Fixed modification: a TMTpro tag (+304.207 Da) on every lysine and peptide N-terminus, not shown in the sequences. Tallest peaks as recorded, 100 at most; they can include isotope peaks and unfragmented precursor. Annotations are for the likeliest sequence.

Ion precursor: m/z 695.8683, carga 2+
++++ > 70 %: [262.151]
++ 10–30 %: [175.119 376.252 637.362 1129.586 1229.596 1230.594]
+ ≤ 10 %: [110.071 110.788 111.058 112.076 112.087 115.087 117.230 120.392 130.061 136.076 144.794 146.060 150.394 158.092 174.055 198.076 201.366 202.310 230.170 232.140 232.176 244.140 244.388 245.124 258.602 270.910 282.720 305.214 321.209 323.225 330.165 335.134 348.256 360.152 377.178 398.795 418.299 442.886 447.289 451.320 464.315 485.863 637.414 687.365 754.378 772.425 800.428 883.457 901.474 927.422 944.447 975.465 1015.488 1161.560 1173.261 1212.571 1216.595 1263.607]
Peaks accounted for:
m/z 175.12: y1
m/z 262.15: y2
m/z 377.18: y3
m/z 754.38: y6
m/z 944.45: y7
m/z 1015.49: y8
m/z 376.25: b1
m/z 447.29: b2
m/z 637.36: b3
m/z 800.43: b4
m/z 901.47: b5
m/z 1129.59: b7
m/z 158.09: y1-17
m/z 244.14: y2-18
m/z 245.12: y2-17
m/z 360.15: y3-17
m/z 927.42: y7-17
m/z 883.46: b5-18
m/z 348.26: a1
m/z 330.17: int(TID)
m/z 112.09: imm R-17
m/z 136.08: imm Y
m/z 305.21: intact tag
Leading candidate: AAW(kyn)YTIDSR - 90%
Modifications: oxidation to kynurenine on W3
Calculated monoisotopic mass: 1389.7213 Da
Precursor mass error: +0.5 ppm
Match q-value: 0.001
Protein: Titin (Ttn, A2ASS6)
Organism: Mus musculus

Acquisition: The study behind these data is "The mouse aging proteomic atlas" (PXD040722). The sample comes from Mus musculus. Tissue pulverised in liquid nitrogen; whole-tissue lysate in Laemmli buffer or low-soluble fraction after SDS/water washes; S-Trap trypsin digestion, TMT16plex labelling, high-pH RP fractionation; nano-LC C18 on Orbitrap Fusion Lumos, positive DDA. Experimental condition: strain: C57BL/6J; genotype: wild type; mixed in run: ages 6, 15, 24 and 30 months. Proteins were subjected to digestion with trypsin. The instrument used was Orbitrap Fusion Lumos.